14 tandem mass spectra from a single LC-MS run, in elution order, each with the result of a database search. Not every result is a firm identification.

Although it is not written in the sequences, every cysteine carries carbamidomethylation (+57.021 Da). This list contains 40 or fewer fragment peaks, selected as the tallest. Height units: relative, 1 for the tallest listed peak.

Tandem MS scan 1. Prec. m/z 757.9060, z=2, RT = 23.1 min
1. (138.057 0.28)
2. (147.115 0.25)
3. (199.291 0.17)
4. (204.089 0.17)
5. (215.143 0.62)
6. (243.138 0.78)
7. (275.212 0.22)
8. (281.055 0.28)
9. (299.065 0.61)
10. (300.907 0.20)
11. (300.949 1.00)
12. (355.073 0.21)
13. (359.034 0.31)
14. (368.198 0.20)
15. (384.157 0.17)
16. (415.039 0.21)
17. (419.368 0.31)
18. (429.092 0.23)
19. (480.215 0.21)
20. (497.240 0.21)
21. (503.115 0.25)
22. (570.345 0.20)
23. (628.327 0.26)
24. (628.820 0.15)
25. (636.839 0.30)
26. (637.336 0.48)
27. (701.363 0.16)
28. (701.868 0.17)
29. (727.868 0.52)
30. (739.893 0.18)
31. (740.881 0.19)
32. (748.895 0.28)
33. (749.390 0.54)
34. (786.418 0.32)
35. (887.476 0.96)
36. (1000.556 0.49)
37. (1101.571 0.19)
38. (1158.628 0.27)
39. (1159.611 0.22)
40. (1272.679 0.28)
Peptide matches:
1) IENGTITSETGHKK - 0.99
Protein match: ABC transporter ATP-binding protein (BTBSAS_10224, A0A1D2KCC4)
Observed mass: 1513.797 Da
Peak assignments: 147.115 = y1, 275.212 = y2, 570.345 = y5, 786.418 = y7, 887.476 = y8, 1000.556 = y9, 1158.628 = y11, 1272.679 = y12, 636.839 = y12^2, 701.363 = y13^2, 243.138 = b2, 497.240 = b5-H2O, 215.143 = a2, 748.895 = precursor-H2O^2, 749.390 = precursor-NH3^2, 701.868 = y13^2 iso1

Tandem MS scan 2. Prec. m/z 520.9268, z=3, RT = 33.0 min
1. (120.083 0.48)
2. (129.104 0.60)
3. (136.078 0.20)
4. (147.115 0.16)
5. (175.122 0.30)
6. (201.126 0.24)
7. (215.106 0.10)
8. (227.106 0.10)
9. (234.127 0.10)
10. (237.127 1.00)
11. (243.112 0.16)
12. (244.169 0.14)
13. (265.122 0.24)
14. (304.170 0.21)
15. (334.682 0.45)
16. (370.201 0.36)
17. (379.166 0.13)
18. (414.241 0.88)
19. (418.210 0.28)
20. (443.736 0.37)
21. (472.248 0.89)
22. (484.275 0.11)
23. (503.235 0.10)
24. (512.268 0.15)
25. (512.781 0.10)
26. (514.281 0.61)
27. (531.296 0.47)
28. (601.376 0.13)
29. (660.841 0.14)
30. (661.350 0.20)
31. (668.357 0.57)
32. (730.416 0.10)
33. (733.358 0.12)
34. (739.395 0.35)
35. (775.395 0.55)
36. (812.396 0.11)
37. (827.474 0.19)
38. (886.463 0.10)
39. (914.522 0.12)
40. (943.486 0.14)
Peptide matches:
1) VASHMTPM[Oxidation]TDVVEK - 0.45
2) VASHM[Oxidation]TPMTDVVEK - 0.15
Observed mass: 1559.759 Da
Peak assignments for the leading candidate: 147.115 = y1

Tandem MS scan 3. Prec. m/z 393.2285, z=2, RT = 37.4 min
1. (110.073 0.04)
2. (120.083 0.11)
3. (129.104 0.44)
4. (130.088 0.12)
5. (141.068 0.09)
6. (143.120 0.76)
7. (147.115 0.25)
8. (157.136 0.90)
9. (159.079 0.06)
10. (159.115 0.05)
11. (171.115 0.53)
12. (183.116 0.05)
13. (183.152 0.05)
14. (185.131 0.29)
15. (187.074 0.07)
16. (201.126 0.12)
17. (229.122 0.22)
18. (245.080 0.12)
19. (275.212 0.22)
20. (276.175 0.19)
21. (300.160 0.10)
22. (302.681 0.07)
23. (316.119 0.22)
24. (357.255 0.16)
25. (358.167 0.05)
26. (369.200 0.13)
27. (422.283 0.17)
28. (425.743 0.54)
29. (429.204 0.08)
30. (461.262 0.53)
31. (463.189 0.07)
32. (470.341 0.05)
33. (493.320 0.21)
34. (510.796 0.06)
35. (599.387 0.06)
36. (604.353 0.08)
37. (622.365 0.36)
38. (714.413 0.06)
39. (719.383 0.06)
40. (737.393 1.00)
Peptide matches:
1) ADELPIK - 0.90
Protein match: Serine--tRNA ligase (serS, A0A1D2L135)
Observed mass: 784.442 Da
Peak assignments: 147.115 = y1, 357.255 = y3, 470.341 = y4, 599.387 = y5, 714.413 = y6, 187.074 = b2, 316.119 = b3, 429.204 = b4, 129.104 = y1-H2O, 130.088 = y1-NH3, 159.079 = a2

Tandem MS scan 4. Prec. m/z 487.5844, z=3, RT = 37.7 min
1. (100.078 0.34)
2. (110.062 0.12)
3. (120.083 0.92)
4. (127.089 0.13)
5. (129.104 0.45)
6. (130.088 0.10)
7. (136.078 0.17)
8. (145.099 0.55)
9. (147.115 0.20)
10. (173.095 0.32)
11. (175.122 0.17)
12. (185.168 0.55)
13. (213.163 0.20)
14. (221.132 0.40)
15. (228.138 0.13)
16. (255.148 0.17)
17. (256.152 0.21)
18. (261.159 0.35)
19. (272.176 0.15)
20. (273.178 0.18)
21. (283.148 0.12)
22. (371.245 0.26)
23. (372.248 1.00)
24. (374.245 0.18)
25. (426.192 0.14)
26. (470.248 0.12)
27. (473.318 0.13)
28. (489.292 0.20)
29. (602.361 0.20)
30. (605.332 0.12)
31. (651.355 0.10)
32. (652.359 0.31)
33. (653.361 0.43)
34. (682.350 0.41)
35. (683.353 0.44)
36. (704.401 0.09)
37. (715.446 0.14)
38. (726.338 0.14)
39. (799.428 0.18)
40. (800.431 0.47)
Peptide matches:
1) LNDNYHVTLTDR - 0.90
Observed mass: 1459.731 Da
Peak assignments: 175.122 = y1, 605.332 = y5, 704.401 = y6, 228.138 = b2, 136.078 = imm(Y)

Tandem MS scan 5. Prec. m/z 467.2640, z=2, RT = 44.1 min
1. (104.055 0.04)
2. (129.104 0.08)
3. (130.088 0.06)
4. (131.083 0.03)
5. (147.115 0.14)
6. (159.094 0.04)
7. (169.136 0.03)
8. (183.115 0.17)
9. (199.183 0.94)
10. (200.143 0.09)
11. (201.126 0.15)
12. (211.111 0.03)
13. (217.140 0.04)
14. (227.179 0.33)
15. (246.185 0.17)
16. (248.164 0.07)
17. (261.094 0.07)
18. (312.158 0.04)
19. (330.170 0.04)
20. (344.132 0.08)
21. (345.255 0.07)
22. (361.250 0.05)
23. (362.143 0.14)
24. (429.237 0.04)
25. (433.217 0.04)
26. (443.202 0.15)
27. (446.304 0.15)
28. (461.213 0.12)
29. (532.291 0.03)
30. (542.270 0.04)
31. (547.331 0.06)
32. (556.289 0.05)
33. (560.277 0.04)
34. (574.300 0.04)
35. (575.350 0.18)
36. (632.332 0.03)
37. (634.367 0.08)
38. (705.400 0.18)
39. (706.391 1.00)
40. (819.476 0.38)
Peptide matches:
1) EVASWLTK - 0.99
Observed mass: 932.513 Da
Peak assignments: 147.115 = y1, 248.164 = y2, 361.250 = y3, 547.331 = y4, 634.367 = y5, 705.400 = y6, 129.104 = y1-H2O, 130.088 = y1-NH3, 211.111 = b2-H2O, 201.126 = a2, 159.094 = imm(W)

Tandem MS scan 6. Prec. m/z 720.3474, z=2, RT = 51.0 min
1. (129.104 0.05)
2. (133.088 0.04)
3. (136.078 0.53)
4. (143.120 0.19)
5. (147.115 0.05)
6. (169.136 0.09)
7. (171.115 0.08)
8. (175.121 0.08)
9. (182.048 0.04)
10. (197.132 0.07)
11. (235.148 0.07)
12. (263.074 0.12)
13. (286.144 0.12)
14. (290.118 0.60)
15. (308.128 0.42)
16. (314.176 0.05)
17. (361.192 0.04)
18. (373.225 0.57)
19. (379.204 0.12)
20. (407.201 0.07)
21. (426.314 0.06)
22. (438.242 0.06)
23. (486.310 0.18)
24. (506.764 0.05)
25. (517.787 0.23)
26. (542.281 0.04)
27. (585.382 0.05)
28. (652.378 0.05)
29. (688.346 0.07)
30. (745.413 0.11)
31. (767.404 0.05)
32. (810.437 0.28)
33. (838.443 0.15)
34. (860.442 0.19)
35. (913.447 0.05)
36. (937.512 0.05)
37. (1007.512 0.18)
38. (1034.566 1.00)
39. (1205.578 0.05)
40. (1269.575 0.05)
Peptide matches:
1) GIDM[Oxidation]FDCVLPTR - 0.99
Protein match: Queuine tRNA-ribosyltransferase (tgt, A0A1D2LQ71)
Observed mass: 1438.680 Da
Peak assignments: 175.121 = y1, 373.225 = y3, 486.310 = y4, 585.382 = y5, 745.413 = y6, 860.442 = y7, 1007.512 = y8, 1269.575 = y10, 171.115 = b2, 286.144 = b3, 1205.578 = y10-CH4SO, 143.120 = a2, 688.346 = precursor-CH4SO^2
Probable co-eluting peptide: GSYVPVADTISGFK [z=2] - 147.115 = y1, 308.128 = b3, 407.201 = b4, 438.242 = y4, 652.378 = y6, 767.404 = y7, 838.443 = y8, 937.512 = y9, 1034.566 = y10

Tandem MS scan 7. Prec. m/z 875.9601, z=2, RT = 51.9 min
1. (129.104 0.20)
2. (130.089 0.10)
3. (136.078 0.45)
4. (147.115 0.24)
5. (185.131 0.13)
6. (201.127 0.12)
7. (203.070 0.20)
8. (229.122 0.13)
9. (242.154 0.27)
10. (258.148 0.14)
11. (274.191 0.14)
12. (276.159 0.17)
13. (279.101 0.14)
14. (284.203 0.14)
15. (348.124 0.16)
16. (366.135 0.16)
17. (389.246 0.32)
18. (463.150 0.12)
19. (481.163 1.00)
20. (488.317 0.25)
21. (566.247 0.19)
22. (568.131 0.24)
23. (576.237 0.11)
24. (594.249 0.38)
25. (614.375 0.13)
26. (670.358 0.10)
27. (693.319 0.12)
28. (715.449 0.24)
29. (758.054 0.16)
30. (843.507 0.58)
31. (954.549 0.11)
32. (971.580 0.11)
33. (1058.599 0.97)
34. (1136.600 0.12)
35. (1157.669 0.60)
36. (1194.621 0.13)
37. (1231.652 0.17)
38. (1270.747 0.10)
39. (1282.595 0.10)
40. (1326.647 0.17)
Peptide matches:
1) DSYDIVSQGAGGIVLEK - 0.99
Observed mass: 1749.906 Da
Peak assignments: 147.115 = y1, 276.159 = y2, 389.246 = y3, 488.317 = y4, 715.449 = y7, 843.507 = y9, 1058.599 = y11, 1157.669 = y12, 1270.747 = y13, 203.070 = b2, 366.135 = b3, 481.163 = b4, 594.249 = b5, 693.319 = b6, 129.104 = y1-H2O, 130.089 = y1-NH3, 258.148 = y2-H2O, 348.124 = b3-H2O, 463.150 = b4-H2O, 576.237 = b5-H2O, 201.127 = internal DI-CO, 229.122 = internal DI, 279.101 = internal YD, 136.078 = imm(Y)

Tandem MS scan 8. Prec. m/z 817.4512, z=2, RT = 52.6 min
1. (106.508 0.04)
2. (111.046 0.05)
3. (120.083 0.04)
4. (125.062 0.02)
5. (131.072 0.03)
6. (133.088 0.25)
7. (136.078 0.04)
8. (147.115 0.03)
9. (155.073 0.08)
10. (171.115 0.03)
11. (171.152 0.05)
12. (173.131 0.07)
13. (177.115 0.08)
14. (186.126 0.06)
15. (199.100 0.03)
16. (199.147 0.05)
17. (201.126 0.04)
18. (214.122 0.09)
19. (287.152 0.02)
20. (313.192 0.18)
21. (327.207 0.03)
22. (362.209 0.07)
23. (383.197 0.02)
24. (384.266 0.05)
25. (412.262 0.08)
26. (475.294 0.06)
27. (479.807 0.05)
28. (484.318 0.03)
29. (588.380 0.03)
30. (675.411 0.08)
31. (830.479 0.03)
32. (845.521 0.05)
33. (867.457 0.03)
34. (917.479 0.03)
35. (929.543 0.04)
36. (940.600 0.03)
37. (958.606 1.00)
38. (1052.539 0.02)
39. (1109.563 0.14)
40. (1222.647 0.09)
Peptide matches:
1) VVNVIGNAYLEDTVK - 0.90
Protein match: DNA-directed RNA polymerase subunit beta (rpoB, A0A1D2JV75)
Observed mass: 1632.888 Da
Peak assignments: 147.115 = y1, 867.457 = y7, 1052.539 = y9, 1109.563 = y10, 1222.647 = y11, 199.147 = b2, 313.192 = b3, 412.262 = b4, 171.152 = a2, 384.266 = a4, 327.207 = internal NVI, 136.078 = imm(Y)

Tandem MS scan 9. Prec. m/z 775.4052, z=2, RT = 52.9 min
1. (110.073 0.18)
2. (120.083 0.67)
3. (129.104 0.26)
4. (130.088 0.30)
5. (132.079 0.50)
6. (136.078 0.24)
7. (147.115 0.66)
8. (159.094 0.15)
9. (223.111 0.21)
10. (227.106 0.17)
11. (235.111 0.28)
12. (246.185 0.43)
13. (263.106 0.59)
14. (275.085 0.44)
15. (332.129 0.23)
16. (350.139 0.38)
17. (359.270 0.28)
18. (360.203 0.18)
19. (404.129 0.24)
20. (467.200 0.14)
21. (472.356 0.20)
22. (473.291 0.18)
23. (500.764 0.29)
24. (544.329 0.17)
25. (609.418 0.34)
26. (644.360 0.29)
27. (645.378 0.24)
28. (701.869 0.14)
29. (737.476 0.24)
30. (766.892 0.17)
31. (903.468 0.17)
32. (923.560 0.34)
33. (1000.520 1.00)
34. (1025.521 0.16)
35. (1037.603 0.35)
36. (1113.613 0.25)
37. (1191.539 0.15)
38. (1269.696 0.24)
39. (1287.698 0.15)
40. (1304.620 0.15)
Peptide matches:
1) FDSYNWQHLLVK - 0.99
Protein match: Transketolase (tkt, A0A1D2K664)
Observed mass: 1548.796 Da
Peak assignments: 147.115 = y1, 246.185 = y2, 359.270 = y3, 472.356 = y4, 609.418 = y5, 737.476 = y6, 923.560 = y7, 1037.603 = y8, 1287.698 = y10, 644.360 = y10^2, 701.869 = y11^2, 263.106 = b2, 350.139 = b3, 1191.539 = b9, 1304.620 = b10, 129.104 = y1-H2O, 130.088 = y1-NH3, 1269.696 = y10-H2O, 332.129 = b3-H2O, 235.111 = a2, 766.892 = precursor-NH3^2, 110.073 = imm(H), 120.083 = imm(F), 136.078 = imm(Y), 159.094 = imm(W)
Probable co-eluting peptide: NCEFYGFHGVLPEETALGQR [z=3] - 275.085 = b2, 360.203 = y3, 404.129 = b3, 473.291 = y4, 544.329 = y5, 645.378 = y6, 903.468 = y8, 1000.520 = y9

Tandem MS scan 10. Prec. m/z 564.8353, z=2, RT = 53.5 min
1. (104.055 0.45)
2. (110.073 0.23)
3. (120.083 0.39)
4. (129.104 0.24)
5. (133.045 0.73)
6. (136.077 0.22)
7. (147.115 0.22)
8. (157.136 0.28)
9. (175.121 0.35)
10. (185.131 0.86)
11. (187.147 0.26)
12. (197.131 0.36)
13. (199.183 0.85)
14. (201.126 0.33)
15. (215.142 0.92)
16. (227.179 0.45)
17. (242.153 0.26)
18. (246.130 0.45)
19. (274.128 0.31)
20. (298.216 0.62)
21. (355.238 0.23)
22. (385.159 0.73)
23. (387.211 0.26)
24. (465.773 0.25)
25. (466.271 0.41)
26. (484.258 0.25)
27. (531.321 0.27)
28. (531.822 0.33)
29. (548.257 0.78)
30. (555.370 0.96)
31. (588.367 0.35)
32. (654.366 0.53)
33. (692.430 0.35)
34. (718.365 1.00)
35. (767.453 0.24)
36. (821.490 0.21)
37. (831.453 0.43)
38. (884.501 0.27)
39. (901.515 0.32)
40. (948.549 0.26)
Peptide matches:
1) LALLGIPM[Oxidation]ER - 0.99
Observed mass: 1127.656 Da
Peak assignments: 175.121 = y1, 548.257 = y4, 718.365 = y6, 831.453 = y7, 185.131 = b2, 298.216 = b3, 484.258 = y4-CH4SO, 654.366 = y6-CH4SO, 767.453 = y7-CH4SO, 157.136 = a2, 355.238 = internal ALLG, 104.055 = imm(M)

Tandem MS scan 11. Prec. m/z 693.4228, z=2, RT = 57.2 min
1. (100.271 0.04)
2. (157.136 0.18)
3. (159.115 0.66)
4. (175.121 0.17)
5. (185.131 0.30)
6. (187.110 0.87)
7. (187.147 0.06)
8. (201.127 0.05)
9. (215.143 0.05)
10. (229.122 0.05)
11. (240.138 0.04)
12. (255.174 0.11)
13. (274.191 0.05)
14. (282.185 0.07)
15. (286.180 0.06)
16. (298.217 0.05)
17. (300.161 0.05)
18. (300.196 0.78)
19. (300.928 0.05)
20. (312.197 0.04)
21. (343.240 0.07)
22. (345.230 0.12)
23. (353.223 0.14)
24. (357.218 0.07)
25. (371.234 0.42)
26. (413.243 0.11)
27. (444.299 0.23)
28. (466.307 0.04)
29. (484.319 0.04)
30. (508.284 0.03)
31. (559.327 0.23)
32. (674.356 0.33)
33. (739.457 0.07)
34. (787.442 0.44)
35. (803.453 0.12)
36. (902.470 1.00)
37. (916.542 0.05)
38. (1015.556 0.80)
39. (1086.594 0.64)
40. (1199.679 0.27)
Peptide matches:
1) TLAAILPAM[Oxidation]LTVR - 0.90
Observed mass: 1384.831 Da
Peak assignments: 175.121 = y1, 274.191 = y2, 803.453 = y7, 916.542 = y8, 215.143 = b2, 286.180 = b3, 357.218 = b4, 739.457 = y7-CH4SO, 187.147 = a2
Probable co-eluting peptide: SVLALDLDDVAVR [z=2] - 187.110 = b2, 300.196 = b3, 345.230 = y3, 371.234 = b4, 444.299 = y4, 484.319 = b5, 559.327 = y5, 674.356 = y6, 787.442 = y7, 902.470 = y8, 1015.556 = y9, 1086.594 = y10, 1199.679 = y11

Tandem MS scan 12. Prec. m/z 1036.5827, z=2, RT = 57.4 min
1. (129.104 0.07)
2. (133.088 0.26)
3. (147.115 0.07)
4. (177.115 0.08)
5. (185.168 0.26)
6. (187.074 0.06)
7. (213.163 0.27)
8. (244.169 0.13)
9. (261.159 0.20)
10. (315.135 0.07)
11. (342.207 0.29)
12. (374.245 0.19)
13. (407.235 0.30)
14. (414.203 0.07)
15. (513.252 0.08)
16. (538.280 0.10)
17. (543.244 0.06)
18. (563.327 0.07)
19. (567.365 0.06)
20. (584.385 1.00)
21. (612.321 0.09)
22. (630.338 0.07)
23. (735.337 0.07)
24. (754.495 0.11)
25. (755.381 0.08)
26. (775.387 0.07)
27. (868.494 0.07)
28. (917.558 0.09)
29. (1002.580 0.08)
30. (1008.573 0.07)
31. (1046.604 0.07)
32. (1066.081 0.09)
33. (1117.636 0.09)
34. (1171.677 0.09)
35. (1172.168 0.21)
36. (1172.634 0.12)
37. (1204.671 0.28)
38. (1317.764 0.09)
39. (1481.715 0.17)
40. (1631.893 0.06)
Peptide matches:
1) LVEVGEQISAEYGIPIINK - 0.99
Protein match: UPF0210 protein BTBSAS_10170 (BTBSAS_10170, A0A1D2KX52)
Observed mass: 2071.151 Da
Peak assignments: 147.115 = y1, 261.159 = y2, 374.245 = y3, 584.385 = y5, 754.495 = y7, 917.558 = y8, 1046.604 = y9, 1117.636 = y10, 1204.671 = y11, 1317.764 = y12, 1631.893 = y15, 213.163 = b2, 342.207 = b3, 868.494 = b8, 129.104 = y1-H2O, 185.168 = a2, 187.074 = internal GE, 315.135 = internal GEQ, 414.203 = internal VGEQ

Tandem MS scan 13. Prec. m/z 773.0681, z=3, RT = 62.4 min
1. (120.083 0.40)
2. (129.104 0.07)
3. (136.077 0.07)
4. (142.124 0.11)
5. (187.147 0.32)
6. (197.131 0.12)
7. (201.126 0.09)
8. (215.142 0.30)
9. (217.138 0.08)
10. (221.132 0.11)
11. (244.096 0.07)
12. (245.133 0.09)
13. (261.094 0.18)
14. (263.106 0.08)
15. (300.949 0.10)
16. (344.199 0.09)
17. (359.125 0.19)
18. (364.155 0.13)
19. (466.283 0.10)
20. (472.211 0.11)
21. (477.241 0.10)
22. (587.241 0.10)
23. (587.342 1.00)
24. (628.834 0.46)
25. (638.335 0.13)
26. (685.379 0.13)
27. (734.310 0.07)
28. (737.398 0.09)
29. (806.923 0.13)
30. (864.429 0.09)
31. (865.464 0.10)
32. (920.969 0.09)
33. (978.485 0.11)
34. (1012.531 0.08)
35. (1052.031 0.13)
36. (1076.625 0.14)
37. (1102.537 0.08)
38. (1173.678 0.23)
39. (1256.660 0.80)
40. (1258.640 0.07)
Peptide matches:
1) ITFDLDNEIPFFQVGDKYR - 0.99
Observed mass: 2316.182 Da
Peak assignments: 466.283 = y3, 638.335 = y5, 737.398 = y6, 865.464 = y7, 1012.531 = y8, 1256.660 = y10, 628.834 = y10^2, 685.379 = y11^2, 806.923 = y13^2, 864.429 = y14^2, 920.969 = y15^2, 978.485 = y16^2, 1052.031 = y17^2, 1102.537 = y18^2, 215.142 = b2, 477.241 = b4, 197.131 = b2-H2O, 344.199 = b3-H2O, 187.147 = a2, 217.138 = internal PF-CO, 244.096 = internal NE, 245.133 = internal PF, 263.106 = internal FD, 359.125 = internal DNE, 364.155 = internal TFD, 472.211 = internal LDNE, 120.083 = imm(F), 136.077 = imm(Y)

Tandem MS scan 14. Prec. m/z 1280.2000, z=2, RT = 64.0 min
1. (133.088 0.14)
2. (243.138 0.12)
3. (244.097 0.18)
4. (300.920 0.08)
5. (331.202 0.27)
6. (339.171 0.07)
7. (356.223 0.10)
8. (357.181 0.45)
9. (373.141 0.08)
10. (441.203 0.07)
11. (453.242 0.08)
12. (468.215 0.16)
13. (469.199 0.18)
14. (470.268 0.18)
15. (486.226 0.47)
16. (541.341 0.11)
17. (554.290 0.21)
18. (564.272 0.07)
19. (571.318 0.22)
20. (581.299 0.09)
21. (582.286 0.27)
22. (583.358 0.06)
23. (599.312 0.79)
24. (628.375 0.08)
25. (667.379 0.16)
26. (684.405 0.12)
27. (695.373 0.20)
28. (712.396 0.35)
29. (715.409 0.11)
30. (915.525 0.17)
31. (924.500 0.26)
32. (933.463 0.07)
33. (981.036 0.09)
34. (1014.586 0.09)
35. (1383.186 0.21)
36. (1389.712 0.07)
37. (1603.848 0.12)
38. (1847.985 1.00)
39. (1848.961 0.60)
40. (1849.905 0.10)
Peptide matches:
1) LENELIPFGCASTLVSLSSPIPSK - 0.90
Observed mass: 2558.385 Da
Peak assignments: 331.202 = y3, 541.341 = y5, 628.375 = y6, 715.409 = y7, 915.525 = y9, 1603.848 = y16, 1847.985 = y18, 924.500 = y18^2, 981.036 = y19^2, 243.138 = b2, 357.181 = b3, 486.226 = b4, 599.312 = b5, 712.396 = b6, 339.171 = b3-H2O, 468.215 = b4-H2O, 469.199 = b4-NH3, 581.299 = b5-H2O, 582.286 = b5-NH3, 695.373 = b6-NH3, 571.318 = a5, 684.405 = a6, 244.097 = internal EN, 356.223 = internal ELI, 373.141 = internal ENE, 470.268 = internal NELI

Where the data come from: The sample: material: bacterial cells; medium: meat simulation medium; time: exponential growth phase. The peptides come from proteins digested with trypsin. How were the spectra acquired? On Q Exactive HF-X, using HCD.